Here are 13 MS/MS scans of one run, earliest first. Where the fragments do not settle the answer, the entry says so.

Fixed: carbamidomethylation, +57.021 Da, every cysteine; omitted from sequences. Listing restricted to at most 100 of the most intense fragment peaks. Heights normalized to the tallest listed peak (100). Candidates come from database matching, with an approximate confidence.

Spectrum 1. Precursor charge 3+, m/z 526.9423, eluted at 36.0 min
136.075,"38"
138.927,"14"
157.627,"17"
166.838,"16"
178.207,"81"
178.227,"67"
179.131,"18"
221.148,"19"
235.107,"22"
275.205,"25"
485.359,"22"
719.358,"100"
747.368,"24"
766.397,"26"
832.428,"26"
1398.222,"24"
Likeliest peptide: NQK(gg)VYIGEEEKK
Certainty: 0.90
Modifications: a diglycine remnant of ubiquitin on K3
Calculated monoisotopic mass: 1577.8049 Da
Share of listed intensity explained: 40%
Stretches of unproven order: N1-Y5, G7-E10
Marked peaks:
719.358 → y6
136.075 → imm. Y
832.428 → y7
275.205 → y2
747.368 → b5

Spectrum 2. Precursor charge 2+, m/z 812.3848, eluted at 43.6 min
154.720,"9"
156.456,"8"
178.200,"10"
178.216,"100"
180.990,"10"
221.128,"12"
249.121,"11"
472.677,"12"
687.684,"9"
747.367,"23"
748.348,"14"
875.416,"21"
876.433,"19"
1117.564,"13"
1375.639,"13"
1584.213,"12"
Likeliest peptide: TFEEK(gg)QGTEIDGR
Certainty: 0.90
Modifications: a diglycine remnant of ubiquitin on K5
Calculated monoisotopic mass: 1622.7536 Da
Share of listed intensity explained: 31%
Stretches of unproven order: T1-F2, G7-R13
Marked peaks:
747.367 → y7
875.416 → y8
1375.639 → y11
1117.564 → y9
221.128 → a2
249.121 → b2

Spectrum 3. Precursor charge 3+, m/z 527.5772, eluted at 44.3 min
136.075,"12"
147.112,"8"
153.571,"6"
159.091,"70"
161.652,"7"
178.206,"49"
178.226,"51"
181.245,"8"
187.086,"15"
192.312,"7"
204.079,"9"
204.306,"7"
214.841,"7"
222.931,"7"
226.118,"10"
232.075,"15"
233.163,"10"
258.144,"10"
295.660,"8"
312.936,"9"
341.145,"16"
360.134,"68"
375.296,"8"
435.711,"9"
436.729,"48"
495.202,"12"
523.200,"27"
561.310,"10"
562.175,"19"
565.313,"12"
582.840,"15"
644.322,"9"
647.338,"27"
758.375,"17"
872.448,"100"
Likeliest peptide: CAQYWPQK(gg)EEK
Certainty: 0.90
Alternative assignments: CAQYWPQKEEK(gg) [0.10]
The fragments leave the site open.
Modifications: a diglycine remnant of ubiquitin on K8
Calculated monoisotopic mass: 1579.7089 Da
Share of listed intensity explained: 60%
Stretches of unproven order: C1-A2, P6-Q7, K8-E10
Marked peaks, assuming the first:
872.448 → y6
159.091 → imm. W
360.134 → b3
436.729 → y6^2
647.338 → y4
523.200 → b4
758.375 → y5-NH3
232.075 → b2
136.075 → imm. Y
495.202 → a4
258.144 → y2-H2O
226.118 → int(PQ)
204.079 → a2
147.112 → y1

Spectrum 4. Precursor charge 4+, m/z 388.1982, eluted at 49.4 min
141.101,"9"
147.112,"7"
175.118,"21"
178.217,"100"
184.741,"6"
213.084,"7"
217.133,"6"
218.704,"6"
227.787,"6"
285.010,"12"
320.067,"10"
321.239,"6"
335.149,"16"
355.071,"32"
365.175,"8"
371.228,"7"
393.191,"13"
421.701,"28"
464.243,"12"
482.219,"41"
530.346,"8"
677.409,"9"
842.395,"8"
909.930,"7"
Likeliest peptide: (ac)-AK(gg)HHPDLIFCR
Certainty: 0.90
Modifications: acetylation on the N-terminus and a diglycine remnant of ubiquitin on K2
Calculated monoisotopic mass: 1548.7620 Da
Share of listed intensity explained: 30%
Stretches of unproven order: A1-D6
Marked peaks:
482.219 → y3
421.701 → b6^2
175.118 → y1
335.149 → y2
842.395 → b6

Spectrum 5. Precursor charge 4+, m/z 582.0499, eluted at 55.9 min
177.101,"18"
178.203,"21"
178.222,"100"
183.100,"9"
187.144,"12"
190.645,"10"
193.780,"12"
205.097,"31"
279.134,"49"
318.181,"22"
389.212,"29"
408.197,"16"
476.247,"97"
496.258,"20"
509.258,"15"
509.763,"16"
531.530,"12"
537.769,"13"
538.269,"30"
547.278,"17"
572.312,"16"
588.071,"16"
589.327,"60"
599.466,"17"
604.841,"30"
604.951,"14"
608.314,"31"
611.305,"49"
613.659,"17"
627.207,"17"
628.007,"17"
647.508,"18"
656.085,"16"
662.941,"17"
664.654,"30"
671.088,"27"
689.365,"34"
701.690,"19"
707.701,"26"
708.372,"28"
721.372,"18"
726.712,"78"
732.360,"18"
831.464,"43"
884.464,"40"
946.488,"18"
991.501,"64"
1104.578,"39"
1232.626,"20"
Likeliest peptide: FGLESHAHTIQICK(gg)LSGGQK
Certainty: 0.99
Modifications: a diglycine remnant of ubiquitin on K14
Calculated monoisotopic mass: 2324.1695 Da
Share of listed intensity explained: 50%
Stretches of unproven order: E4-I10, G17-K20
Marked peaks:
476.247 → y5
726.712 → y19^3
991.501 → y8
589.327 → y6
611.305 → b11^2
831.464 → y7
1104.578 → y9
608.314 → y10-NH3^2
205.097 → b2
538.269 → b10-H2O^2
389.212 → y4
707.701 → y18^3
318.181 → b3
496.258 → y8^2
1232.626 → y10
177.101 → a2
547.278 → b10^2
572.312 → y6-NH3

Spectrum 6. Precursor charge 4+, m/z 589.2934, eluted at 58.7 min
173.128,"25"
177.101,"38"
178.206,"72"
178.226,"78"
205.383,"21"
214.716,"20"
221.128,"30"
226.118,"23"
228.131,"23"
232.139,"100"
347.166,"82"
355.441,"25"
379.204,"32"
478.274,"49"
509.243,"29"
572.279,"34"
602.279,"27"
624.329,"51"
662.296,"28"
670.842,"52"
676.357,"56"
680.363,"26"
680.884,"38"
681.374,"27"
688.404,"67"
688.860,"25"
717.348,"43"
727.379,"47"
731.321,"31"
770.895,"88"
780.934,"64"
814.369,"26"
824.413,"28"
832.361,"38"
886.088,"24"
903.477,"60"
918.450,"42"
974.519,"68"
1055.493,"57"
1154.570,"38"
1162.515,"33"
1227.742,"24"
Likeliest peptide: KDTEAGETFSSVQANLSK(gg)AEK
Certainty: 0.85
Modifications: a diglycine remnant of ubiquitin on K18
Calculated monoisotopic mass: 2353.1397 Da
Share of listed intensity explained: 18%
Stretches of unproven order: K1-G6, F9-Q13, N15-L16, S17-K21
Marked peaks:
974.519 → y8
903.477 → y7
676.357 → y5
832.361 → b8
731.321 → b7
602.279 → b6
814.369 → b8-H2O
226.118 → b2-H2O

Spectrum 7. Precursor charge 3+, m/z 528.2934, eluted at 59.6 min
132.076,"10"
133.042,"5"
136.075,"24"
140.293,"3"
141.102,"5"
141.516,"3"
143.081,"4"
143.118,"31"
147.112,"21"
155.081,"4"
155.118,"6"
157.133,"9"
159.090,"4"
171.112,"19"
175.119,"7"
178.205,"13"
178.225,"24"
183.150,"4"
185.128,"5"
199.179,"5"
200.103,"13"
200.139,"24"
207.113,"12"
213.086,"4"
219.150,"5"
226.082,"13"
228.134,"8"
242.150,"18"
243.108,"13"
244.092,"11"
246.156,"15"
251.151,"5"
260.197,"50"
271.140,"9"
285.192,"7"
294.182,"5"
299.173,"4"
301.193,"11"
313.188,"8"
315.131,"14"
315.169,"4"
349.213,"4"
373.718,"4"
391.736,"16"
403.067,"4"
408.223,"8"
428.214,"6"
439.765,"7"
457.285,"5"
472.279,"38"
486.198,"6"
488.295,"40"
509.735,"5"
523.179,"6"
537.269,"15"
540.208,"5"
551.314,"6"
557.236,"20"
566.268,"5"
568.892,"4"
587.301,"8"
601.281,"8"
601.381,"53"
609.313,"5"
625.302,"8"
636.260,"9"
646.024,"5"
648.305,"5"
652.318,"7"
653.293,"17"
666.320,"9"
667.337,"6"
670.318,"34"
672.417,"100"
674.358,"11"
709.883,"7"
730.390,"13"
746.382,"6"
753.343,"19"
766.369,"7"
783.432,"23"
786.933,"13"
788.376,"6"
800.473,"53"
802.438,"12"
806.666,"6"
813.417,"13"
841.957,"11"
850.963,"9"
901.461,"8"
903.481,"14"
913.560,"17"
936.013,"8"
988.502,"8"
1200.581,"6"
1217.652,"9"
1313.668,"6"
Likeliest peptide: NQNEALLQAIK(gg)AR
Certainty: 0.99
Modifications: a diglycine remnant of ubiquitin on K11
Calculated monoisotopic mass: 1581.8587 Da
Share of listed intensity explained: 36%
Stretches of unproven order: N1-Q2, N3-E4
Marked peaks:
672.417 → y5
800.473 → y6
601.381 → y4
488.295 → y3
670.318 → b6
557.236 → b5
653.293 → b6-NH3
913.560 → y7
246.156 → y2
315.131 → int(NEA)
243.108 → b2
226.082 → b2-NH3
301.193 → y4^2
313.188 → int(LQA)
175.119 → y1
766.369 → b7-NH3
428.214 → int(NEAL)
486.198 → b4
457.285 → y7^2
540.208 → b5-NH3

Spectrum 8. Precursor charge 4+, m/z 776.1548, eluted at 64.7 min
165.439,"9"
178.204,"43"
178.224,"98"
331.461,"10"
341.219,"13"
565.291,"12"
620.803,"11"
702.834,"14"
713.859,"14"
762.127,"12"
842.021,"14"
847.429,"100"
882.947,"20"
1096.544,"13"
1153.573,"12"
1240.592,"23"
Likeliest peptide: VEGGVK(gg)GGQIGLQAPGLSVSGPQGHLESGSGK
Certainty: 0.60
Marked peaks:
847.429 → y18^2
1240.592 → y13
882.947 → y19^2
713.859 → y15^2
1096.544 → y11
565.291 → y18^3
1153.573 → y12
620.803 → y13^2

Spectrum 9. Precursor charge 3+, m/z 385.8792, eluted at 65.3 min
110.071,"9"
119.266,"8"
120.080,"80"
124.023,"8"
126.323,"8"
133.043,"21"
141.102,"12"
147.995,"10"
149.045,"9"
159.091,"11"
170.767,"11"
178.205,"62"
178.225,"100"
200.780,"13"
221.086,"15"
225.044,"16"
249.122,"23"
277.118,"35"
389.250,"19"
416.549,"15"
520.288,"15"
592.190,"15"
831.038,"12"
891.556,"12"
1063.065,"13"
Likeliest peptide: FELFVMK(gg)K
Certainty: 0.80
Alternative assignments: FELFVMKK(gg) [0.10]
The fragments leave the site open.
Marked peaks, assuming the first:
120.080 → imm. F
277.118 → b2
249.122 → a2
389.250 → y2
520.288 → y3

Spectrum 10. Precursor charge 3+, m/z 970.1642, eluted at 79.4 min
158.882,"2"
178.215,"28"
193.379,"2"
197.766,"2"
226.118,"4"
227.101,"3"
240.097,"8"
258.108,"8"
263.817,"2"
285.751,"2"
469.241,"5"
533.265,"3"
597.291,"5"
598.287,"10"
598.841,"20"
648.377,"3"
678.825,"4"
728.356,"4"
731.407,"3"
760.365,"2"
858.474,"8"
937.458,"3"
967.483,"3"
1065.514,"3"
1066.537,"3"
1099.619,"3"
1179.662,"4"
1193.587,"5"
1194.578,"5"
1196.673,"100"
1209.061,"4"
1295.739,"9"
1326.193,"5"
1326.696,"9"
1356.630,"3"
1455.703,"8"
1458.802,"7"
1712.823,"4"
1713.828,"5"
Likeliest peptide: EQPEK(gg)EPELQQYVPQLQNNTILR
Certainty: 0.90
Modifications: a diglycine remnant of ubiquitin on K5
Calculated monoisotopic mass: 2907.4726 Da
Share of listed intensity explained: 71%
Stretches of unproven order: E1-Q2, P3-L9, Q15-L16, Q17-R23
Marked peaks:
1196.673 → y10
598.841 → y10^2
598.287 → int(PEK(gg)E)
1326.696 → y21^2 iso1
1295.739 → y11
240.097 → b2-H2O
258.108 → b2
858.474 → y7
1458.802 → y12
1194.578 → b9
1326.193 → y21^2
469.241 → int(PEK(gg))
1713.828 → b13 iso1
226.118 → int(QP)
1179.662 → y10-NH3
1712.823 → b13
227.101 → int(PE)
1099.619 → y9
648.377 → y11^2

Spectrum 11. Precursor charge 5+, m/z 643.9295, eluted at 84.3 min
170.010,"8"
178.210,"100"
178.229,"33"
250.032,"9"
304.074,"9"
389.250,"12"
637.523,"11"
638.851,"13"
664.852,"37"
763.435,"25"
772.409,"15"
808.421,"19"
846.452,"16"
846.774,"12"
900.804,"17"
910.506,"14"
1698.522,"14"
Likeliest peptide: DQSSVYLK(gg)LLMHETQPPSHFSVSTITR
Certainty: 0.60
Marked peaks:
664.852 → y12^2
763.435 → y7
808.421 → y20^3
910.506 → y8
389.250 → y3

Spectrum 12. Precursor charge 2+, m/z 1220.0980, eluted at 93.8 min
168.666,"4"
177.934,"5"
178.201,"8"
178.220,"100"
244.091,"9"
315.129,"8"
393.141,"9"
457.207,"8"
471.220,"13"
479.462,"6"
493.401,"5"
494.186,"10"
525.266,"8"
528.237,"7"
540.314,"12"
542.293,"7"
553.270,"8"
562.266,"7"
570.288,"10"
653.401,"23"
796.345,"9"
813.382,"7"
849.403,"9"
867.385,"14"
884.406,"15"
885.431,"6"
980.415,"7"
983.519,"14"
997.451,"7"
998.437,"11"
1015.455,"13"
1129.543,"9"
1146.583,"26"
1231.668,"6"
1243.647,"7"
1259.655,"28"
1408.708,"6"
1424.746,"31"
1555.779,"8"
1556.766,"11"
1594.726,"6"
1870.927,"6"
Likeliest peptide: LDQNVNEAMPSLK(gg)ITNDYIF
Certainty: 0.90
Modifications: a diglycine remnant of ubiquitin on K13
Calculated monoisotopic mass: 2438.1788 Da
Share of listed intensity explained: 44%
Stretches of unproven order: L1-N4, N6-E7, P10-K13, I14-F20
Marked peaks:
1424.746 → y11
653.401 → int(PSLK(gg)I)
884.406 → b8
867.385 → b8-NH3
471.220 → b4
1015.455 → b9
540.314 → int(PSLK(gg))
998.437 → b9-NH3
570.288 → b5
494.186 → int(TNDY)
796.345 → b7-NH3
393.141 → int(NDY)
1555.779 → y12
457.207 → int(DQNV)
315.129 → int(NEA)
553.270 → b5-NH3
542.293 → a5
997.451 → b9-H2O
813.382 → b7
885.431 → y7

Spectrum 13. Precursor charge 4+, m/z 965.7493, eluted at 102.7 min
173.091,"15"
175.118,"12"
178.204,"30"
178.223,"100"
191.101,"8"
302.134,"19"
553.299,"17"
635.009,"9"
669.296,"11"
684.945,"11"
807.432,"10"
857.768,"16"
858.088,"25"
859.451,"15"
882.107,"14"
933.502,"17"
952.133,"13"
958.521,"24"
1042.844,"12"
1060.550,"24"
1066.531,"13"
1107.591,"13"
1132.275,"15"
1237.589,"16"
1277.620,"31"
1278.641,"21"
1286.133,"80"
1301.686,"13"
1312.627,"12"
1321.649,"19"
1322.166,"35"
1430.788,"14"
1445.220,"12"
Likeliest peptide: TAELSPFIVFIAPTDQGTQTEALQQLQK(gg)DSEAIR
Certainty: 0.90
Modifications: a diglycine remnant of ubiquitin on K28
Calculated monoisotopic mass: 3858.9640 Da
Share of listed intensity explained: 34%
Stretches of unproven order: T1-A2, L4-I8, F10-I11, P13-E21, A22-Q24, Q25-I33
Marked peaks:
1286.133 → y22^2
1277.620 → y22-NH3^2
958.521 → b9
302.134 → b3
1321.649 → y23^2
859.451 → b8
173.091 → b2
1301.686 → y10
175.118 → y1
807.432 → y13^2

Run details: Sample from Homo sapiens. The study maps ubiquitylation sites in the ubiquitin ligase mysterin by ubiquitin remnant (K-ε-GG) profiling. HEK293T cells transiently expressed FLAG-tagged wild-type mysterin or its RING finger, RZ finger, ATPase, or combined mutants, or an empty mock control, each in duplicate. The peptides come from proteins digested with trypsin. Mass spectrometer: Orbitrap Fusion Lumos. Fragmentation method: HCD.